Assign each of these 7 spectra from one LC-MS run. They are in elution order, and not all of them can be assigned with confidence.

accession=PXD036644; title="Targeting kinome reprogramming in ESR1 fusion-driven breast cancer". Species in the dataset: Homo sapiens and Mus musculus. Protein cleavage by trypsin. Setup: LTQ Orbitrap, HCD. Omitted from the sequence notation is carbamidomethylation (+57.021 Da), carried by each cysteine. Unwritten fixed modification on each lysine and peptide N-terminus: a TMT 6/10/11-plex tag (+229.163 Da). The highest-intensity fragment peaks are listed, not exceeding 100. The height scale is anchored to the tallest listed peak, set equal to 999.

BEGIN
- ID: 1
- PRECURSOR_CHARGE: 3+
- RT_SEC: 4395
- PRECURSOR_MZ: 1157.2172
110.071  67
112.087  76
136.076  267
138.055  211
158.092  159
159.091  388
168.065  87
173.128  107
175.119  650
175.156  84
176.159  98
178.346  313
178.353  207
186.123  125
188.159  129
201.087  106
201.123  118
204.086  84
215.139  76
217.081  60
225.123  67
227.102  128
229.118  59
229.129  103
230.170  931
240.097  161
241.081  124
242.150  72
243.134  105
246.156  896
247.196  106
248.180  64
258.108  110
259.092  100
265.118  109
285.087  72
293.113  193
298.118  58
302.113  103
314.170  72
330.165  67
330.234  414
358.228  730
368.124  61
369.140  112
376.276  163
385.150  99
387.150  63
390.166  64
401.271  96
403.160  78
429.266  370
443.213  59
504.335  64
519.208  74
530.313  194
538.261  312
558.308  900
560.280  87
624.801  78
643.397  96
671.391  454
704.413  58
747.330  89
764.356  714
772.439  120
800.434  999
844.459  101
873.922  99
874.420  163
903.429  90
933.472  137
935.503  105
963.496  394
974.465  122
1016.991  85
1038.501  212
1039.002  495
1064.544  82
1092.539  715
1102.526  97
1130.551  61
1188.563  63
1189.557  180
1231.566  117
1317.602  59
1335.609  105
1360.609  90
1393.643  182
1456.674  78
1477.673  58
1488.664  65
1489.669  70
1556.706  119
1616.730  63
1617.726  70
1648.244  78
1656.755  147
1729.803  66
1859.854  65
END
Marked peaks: 175.119 = y_1 +R, 246.156 = y_2 +A, 538.261 = y_4 +YE, 764.356 = y_6 +PE, 560.280 = y_9++ +QAR, 624.801 = y_10++ +E, 873.922 = y_14++, 1038.501 = y_17++ +TVE, 358.228 = b_1 +Q, 429.266 = b_2 +A, 558.308 = b_3 +E, 671.391 = b_4 +L, 800.434 = b_5 +E, 963.496 = b_6 +Y, 1092.539 = b_7 +E, 1393.643 = b_9 +WD, 158.092 = y_1-NH3, 229.129 = y_2-NH3, 747.330 = y_6-NH3, 903.429 = y_7-NH3, 974.465 = y_8-NH3, 1102.526 = y_9-NH3, 1231.566 = y_10-NH3, 1360.609 = y_11-NH3, 1488.664 = y_12-NH3, 1616.730 = y_13-NH3, 1729.803 = y_14-NH3, 1477.673 = b_10-NH3, 330.234 = a_1, 401.271 = a_2, 530.313 = a_3, 643.397 = a_4, 772.439 = a_5, 935.503 = a_6, 1064.544 = a_7, 173.128 = internal TV-CO, 201.087 = internal AE, 201.123 = internal TV, 215.139 = internal EL-CO, 217.081 = internal DT, 225.123 = internal EL-H2O, 227.102 = internal PE, 229.118 = internal VE, 240.097 = internal QE-H2O, 241.081 = internal EE-H2O, 242.150 = internal LQ, 243.134 = internal EL, 258.108 = internal QE, 259.092 = internal EE, 265.118 = internal EY-CO, 293.113 = internal EY, 302.113 = internal WD, 314.170 = internal AEL, 330.165 = internal TVE, 369.140 = internal QEE-H2O, 385.150 = internal WDT-H2O, 387.150 = internal QEE, 390.166 = internal PEY, 403.160 = internal WDT, 443.213 = internal AELE, 519.208 = internal PEYE, 112.087 = immonium R-NH3, 136.076 = immonium Y, 159.091 = immonium W, 230.170 = intact tag, 874.420 = y_14++ isotope, 1039.002 = y_17++ isotope, 1489.669 = y_12-NH3 isotope, 1617.726 = y_13-NH3 isotope
ID: QAELEYEWDTVELQQEEQARPEYEAR at M+1 85%
PTMs: only the fixed ones
Monoisotopic mass: 3467.6320 Da
Backbone bonds with an ion: 15 of 25
Species: Homo sapiens
Residues whose order the peaks leave open: W8-D9, T10-E12, L13-E16, Q18-R20, P21-E22, Y23-E24

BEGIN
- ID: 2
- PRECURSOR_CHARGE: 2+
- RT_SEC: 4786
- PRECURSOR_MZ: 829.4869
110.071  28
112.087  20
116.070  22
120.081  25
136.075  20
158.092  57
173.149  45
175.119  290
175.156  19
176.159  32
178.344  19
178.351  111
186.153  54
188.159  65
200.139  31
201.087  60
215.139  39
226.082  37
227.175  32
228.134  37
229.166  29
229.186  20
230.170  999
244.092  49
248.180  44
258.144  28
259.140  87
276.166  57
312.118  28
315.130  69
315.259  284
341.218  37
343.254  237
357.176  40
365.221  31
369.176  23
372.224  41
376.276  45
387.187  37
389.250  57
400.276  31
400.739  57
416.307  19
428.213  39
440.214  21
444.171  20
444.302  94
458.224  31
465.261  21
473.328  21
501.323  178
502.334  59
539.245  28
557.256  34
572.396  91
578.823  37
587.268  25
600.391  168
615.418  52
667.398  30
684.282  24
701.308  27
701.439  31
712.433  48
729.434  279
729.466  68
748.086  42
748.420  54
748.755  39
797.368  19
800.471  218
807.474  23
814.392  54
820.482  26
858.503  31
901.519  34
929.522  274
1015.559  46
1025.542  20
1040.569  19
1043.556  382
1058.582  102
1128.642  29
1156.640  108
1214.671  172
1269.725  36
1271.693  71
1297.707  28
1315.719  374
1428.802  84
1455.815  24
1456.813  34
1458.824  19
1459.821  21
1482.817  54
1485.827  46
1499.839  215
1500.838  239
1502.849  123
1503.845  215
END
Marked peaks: 175.119 = y_1 +R, 276.166 = y_2 +T, 389.250 = y_3 +L, 502.334 = y_4 +L, 615.418 = y_5 +L, 729.466 = y_6 +N, 858.503 = y_7 +E, 1058.582 = y_9 +EA, 1214.671 = y_11 +GV, 1315.719 = y_12 +T, 343.254 = b_1 +I, 444.302 = b_2 +T, 501.323 = b_3 +G, 600.391 = b_4 +V, 729.434 = b_5 +E, 800.471 = b_6 +A, 1043.556 = b_8 +EN, 1156.640 = b_9 +L, 1269.725 = b_10 +L, 158.092 = y_1-NH3, 259.140 = y_2-NH3, 372.224 = y_3-NH3, 712.433 = y_6-NH3, 1040.569 = y_9-H2O, 1297.707 = y_12-H2O, 1025.542 = b_8-H2O, 315.259 = a_1, 416.307 = a_2, 473.328 = a_3, 572.396 = a_4, 701.439 = a_5, 1015.559 = a_8, 1128.642 = a_9, 820.482 = precursor-H2O++, 200.139 = internal NL-CO, 201.087 = internal EA, 215.139 = internal LT, 226.082 = internal EN-H2O, 227.175 = internal LL, 228.134 = internal NL, 244.092 = internal EN, 258.144 = internal TGV, 315.130 = internal AEN, 341.218 = internal NLL, 357.176 = internal ENL, 387.187 = internal TGVE, 428.213 = internal AENL, 444.171 = internal EAEN, 112.087 = immonium R-NH3, 230.170 = intact tag
ID: ITGVEAENLLLTR 99%
PTMs: only the fixed ones
Monoisotopic mass: 1656.9613 Da
Backbone bonds with an ion: 12 of 12
Cleavage: one end was not made by the enzyme
Residues whose order the peaks leave open: none

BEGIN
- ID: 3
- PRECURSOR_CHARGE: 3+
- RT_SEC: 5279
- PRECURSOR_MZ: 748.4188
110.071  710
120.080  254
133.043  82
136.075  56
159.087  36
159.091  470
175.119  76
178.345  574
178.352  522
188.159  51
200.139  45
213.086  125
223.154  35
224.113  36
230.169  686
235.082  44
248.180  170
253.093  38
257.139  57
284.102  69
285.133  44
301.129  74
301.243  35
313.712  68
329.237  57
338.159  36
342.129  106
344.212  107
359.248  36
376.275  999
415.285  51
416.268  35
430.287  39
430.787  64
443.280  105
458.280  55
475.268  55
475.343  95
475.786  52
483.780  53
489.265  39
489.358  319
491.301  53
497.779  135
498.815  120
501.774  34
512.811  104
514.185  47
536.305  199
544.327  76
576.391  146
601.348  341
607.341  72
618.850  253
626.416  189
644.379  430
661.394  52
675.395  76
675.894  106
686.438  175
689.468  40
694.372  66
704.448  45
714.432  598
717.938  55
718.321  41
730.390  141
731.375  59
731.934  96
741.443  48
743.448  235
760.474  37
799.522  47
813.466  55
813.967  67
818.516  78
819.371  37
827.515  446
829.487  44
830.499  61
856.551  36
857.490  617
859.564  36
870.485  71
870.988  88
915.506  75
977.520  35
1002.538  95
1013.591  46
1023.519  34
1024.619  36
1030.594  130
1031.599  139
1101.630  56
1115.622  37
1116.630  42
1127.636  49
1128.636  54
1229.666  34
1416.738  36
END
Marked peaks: 376.275 = y_1 +K, 489.358 = y_2 +L, 626.416 = y_3 +H, 313.712 = y_3++, 741.443 = y_4 +D, 915.506 = y_6 +SS, 1002.538 = y_7 +S, 501.774 = y_7++, 1115.622 = y_8 +L, 1229.666 = y_9 +N, 344.212 = b_1 +N, 443.280 = b_2 +V, 544.327 = b_3 +T, 601.348 = b_4 +G, 714.432 = b_5 +I, 827.515 = b_6 +L, 1013.591 = b_7 +W, 1127.636 = b_8 +N, 359.248 = y_1-NH3, 415.285 = a_2, 686.438 = a_5, 799.522 = a_6, 110.071 = immonium H, 159.091 = immonium W, 230.169 = intact tag, 1116.630 = y_8 isotope, 1128.636 = b_8 isotope
ID: NVTGILWNLSSSDHLK at M+1 55% / NVTGILWN[Deamidated]LSSSDHLK 35%

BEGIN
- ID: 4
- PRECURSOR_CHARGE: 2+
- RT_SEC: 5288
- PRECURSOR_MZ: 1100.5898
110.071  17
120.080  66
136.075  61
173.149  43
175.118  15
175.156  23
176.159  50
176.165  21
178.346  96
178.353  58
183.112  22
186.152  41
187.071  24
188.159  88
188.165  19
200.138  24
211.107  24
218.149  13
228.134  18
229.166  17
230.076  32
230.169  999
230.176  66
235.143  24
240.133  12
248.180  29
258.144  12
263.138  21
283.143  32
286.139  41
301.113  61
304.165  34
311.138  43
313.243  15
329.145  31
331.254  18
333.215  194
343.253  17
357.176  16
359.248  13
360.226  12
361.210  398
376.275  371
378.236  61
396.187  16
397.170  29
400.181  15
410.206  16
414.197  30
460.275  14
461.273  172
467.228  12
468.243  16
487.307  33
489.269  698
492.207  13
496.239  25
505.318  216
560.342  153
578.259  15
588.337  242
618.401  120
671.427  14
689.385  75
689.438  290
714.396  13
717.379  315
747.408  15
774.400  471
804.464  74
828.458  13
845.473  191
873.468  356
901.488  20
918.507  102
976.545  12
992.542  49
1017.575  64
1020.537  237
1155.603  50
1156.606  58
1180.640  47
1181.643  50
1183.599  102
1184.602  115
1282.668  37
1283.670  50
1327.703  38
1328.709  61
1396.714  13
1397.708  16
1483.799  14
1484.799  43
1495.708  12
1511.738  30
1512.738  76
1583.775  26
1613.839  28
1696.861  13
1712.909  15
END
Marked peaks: 376.275 = y_1 +K, 505.318 = y_2 +E, 618.401 = y_3 +L, 689.438 = y_4 +A, 804.464 = y_5 +D, 918.507 = y_6 +N, 1017.575 = y_7 +V, 1180.640 = y_8 +Y, 1327.703 = y_9 +F, 1483.799 = y_11 +GV, 361.210 = b_1 +M, 489.269 = b_2 +Q, 588.337 = b_3 +V, 717.379 = b_4 +E, 774.400 = b_5 +G, 873.468 = b_6 +V, 1020.537 = b_7 +F, 1183.599 = b_8 +Y, 1282.668 = b_9 +V, 1396.714 = b_10 +N, 1511.738 = b_11 +D, 359.248 = y_1-NH3, 487.307 = y_2-H2O, 671.427 = y_4-H2O, 901.488 = y_6-NH3, 333.215 = a_1, 461.273 = a_2, 560.342 = a_3, 689.385 = a_4, 845.473 = a_6, 992.542 = a_7, 1155.603 = a_8, 187.071 = internal EG, 200.138 = internal QV-CO, 228.134 = internal QV, 230.076 = internal ND, 235.143 = internal YV-CO, 263.138 = internal YV, 283.143 = internal FY-CO, 286.139 = internal VEG, 301.113 = internal NDA, 304.165 = internal GVF, 311.138 = internal FY, 329.145 = internal VND, 357.176 = internal QVE, 400.181 = internal VNDA, 410.206 = internal VFY, 414.197 = internal QVEG, 467.228 = internal GVFY, 492.207 = internal YVND, 120.080 = immonium F, 136.075 = immonium Y, 230.169 = intact tag, 1156.606 = a_8 isotope, 1181.643 = y_8 isotope, 1184.602 = b_8 isotope, 1283.670 = b_9 isotope, 1328.709 = y_9 isotope, 1397.708 = b_10 isotope
ID: MQVEGVFYVNDALEK 99%
PTMs: only the fixed ones
Monoisotopic mass: 2199.1651 Da
Backbone bonds with an ion: 14 of 14
Cleavage: one end was not made by the enzyme
Residues whose order the peaks leave open: none

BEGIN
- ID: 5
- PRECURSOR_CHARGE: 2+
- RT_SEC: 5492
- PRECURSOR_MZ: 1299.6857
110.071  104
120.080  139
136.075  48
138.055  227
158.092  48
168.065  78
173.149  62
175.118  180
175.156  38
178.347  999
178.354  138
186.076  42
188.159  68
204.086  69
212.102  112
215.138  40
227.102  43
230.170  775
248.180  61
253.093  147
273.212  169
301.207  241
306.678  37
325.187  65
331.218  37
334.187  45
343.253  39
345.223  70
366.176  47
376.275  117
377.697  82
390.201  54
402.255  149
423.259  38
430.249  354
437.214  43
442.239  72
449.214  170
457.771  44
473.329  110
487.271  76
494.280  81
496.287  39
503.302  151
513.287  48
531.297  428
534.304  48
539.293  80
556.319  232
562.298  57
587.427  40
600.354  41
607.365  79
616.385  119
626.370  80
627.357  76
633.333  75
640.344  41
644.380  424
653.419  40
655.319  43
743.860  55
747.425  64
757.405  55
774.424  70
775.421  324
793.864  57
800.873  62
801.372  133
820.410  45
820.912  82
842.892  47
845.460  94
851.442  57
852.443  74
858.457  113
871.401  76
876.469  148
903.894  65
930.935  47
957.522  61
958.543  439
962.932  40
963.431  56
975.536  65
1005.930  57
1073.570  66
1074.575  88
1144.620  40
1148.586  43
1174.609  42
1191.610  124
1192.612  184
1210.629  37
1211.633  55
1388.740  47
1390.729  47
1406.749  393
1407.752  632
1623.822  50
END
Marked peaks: 175.118 = y_1 +R, 345.223 = y_3 +LG, 556.319 = y_5 +PN, 627.357 = y_6 +A, 774.424 = y_7 +F, 845.460 = y_8 +A, 958.543 = y_9 +I, 1073.570 = y_10 +D, 1210.629 = y_11 +H, 1406.749 = y_13 +PV, 301.207 = b_1 +A, 430.249 = b_2 +E, 531.297 = b_3 +T, 644.380 = b_4 +L, 775.421 = b_5 +M, 876.469 = b_6 +T, 975.536 = b_7 +V, 1191.610 = b_9 +TD, 820.410 = b_13++, 158.092 = y_1-NH3, 442.239 = y_4-NH3, 539.293 = y_5-NH3, 1192.612 = y_11-H2O, 1388.740 = y_13-H2O, 852.443 = y_16-H2O++, 513.287 = b_3-H2O, 626.370 = b_4-H2O, 757.405 = b_5-H2O, 858.457 = b_6-H2O, 957.522 = b_7-H2O, 1174.609 = b_20-H2O++, 273.212 = a_1, 402.255 = a_2, 503.302 = a_3, 616.385 = a_4, 747.425 = a_5, 212.102 = internal PN, 215.138 = internal TL, 253.093 = internal HD, 325.187 = internal PNL, 334.187 = internal PVH, 366.176 = internal HDI, 437.214 = internal HDIA, 449.214 = internal DPVH, 562.298 = internal PVHDI, 633.333 = internal PVHDIA, 110.071 = immonium H, 120.080 = immonium F, 230.170 = intact tag, 820.912 = b_13++ isotope, 1074.575 = y_10 isotope, 1211.633 = y_11 isotope, 1407.752 = y_13 isotope
ID: AETLMTVTDPVHDIAFAPNLGR at M+1 99%
PTMs: only the fixed ones
Monoisotopic mass: 2596.3522 Da
Backbone bonds with an ion: 17 of 21
Residues whose order the peaks leave open: T8-D9, P10-V11, P18-N19, L20-G21

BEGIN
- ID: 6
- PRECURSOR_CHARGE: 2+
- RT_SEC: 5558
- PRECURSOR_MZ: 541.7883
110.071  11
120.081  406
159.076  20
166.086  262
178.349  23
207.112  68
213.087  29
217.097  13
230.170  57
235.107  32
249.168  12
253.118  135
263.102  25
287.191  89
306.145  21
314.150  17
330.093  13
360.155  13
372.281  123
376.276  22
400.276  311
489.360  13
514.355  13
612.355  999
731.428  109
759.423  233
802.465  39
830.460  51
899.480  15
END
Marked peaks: 166.086 = y_1 +F, 253.118 = y_2 +S, 287.191 = b_1 +G, 400.276 = b_2 +L, 612.355 = b_4 +PD, 759.423 = b_5 +F, 830.460 = b_6 +A, 235.107 = y_2-H2O, 306.145 = y_3-H2O, 899.480 = b_7-H2O, 372.281 = a_2, 731.428 = a_5, 802.465 = a_6, 159.076 = internal AS, 213.087 = internal PD, 263.102 = internal DF, 360.155 = internal PDF, 120.081 = immonium F, 230.170 = intact tag
ID: GLPDFASF 99%
PTMs: only the fixed ones
Monoisotopic mass: 1081.5647 Da
Backbone bonds with an ion: 6 of 7
Species: Homo sapiens
Cleavage: one end was not made by the enzyme
Residues whose order the peaks leave open: P3-D4

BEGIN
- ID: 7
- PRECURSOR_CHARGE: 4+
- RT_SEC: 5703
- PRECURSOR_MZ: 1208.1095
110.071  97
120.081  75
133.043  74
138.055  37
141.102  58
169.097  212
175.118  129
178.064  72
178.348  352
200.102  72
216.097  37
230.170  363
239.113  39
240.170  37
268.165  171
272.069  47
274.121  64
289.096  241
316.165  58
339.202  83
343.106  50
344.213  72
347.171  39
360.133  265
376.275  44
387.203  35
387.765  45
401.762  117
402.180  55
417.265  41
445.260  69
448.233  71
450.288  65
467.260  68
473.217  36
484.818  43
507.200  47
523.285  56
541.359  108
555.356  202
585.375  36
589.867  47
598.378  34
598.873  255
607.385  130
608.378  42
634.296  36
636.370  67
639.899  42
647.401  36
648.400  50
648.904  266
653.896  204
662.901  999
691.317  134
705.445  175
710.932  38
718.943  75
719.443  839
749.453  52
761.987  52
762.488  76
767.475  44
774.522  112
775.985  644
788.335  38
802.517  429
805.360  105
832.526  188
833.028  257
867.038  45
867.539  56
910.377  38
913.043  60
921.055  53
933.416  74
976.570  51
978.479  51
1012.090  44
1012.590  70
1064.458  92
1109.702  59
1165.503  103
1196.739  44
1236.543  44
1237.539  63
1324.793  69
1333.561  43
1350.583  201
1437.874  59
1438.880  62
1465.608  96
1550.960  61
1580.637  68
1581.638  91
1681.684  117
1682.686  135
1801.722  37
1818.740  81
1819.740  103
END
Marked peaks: 175.118 = y_1 +R, 448.233 = y_3 +CL, 634.296 = y_5 +GE, 691.317 = y_6 +G, 805.360 = y_7 +N, 933.416 = y_8 +Q, 1064.458 = y_9 +M, 1165.503 = y_10 +T, 1236.543 = y_11 +A, 1350.583 = y_12 +N, 1465.608 = y_13 +D, 1580.637 = y_14 +D, 1681.684 = y_15 +T, 1818.740 = y_16 +H, 344.213 = b_1 +N, 445.260 = b_2 +T, 802.517 = b_3 +K, 401.762 = b_3++, 450.288 = b_4++ +P, 1109.702 = b_6 +PL, 555.356 = b_6++, 1196.739 = b_7 +S, 598.873 = b_7++, 1324.793 = b_8 +Q, 662.901 = b_8++, 1437.874 = b_9 +L, 719.443 = b_9++, 1550.960 = b_10 +L, 775.985 = b_10++, 832.526 = b_11++ +I, 976.570 = b_13++ +CQ, 1012.090 = b_14++ +A, 788.335 = y_7-NH3, 1333.561 = y_12-NH3, 1801.722 = y_16-NH3, 589.867 = b_7-H2O++, 653.896 = b_8-H2O++, 710.932 = b_9-NH3++, 767.475 = b_10-NH3++, 417.265 = a_2, 774.522 = a_3, 141.102 = internal PA-CO, 169.097 = internal PA, 200.102 = internal QA, 216.097 = internal SQ, 239.113 = internal HT, 268.165 = internal PAV, 274.121 = internal IC, 289.096 = internal CQ, 316.165 = internal AFP, 339.202 = internal PAVA, 347.171 = internal QAF, 360.133 = internal CQA, 387.203 = internal LIC, 402.180 = internal ICQ, 467.260 = internal PAVAQ, 473.217 = internal ICQA, 507.200 = internal CQAF, 523.285 = internal PPLSQ, 636.370 = internal PPLSQL, 110.071 = immonium H, 120.081 = immonium F, 133.043 = immonium C(cam), 230.170 = intact tag, 833.028 = b_11++ isotope, 1012.590 = b_14++ isotope, 1237.539 = y_11 isotope, 1438.880 = b_9 isotope, 1581.638 = y_14 isotope, 1682.686 = y_15 isotope, 1819.740 = y_16 isotope
ID: NTKPPLSQLLICQAFPAVAQCTLHTDDNATMQNGGECLR at M+1 98%
PTMs: only the fixed ones
Monoisotopic mass: 4827.3970 Da
Backbone bonds with an ion: 26 of 38
Residues whose order the peaks leave open: P5-L6, C12-Q13, F15-L23, G35-E36, C37-L38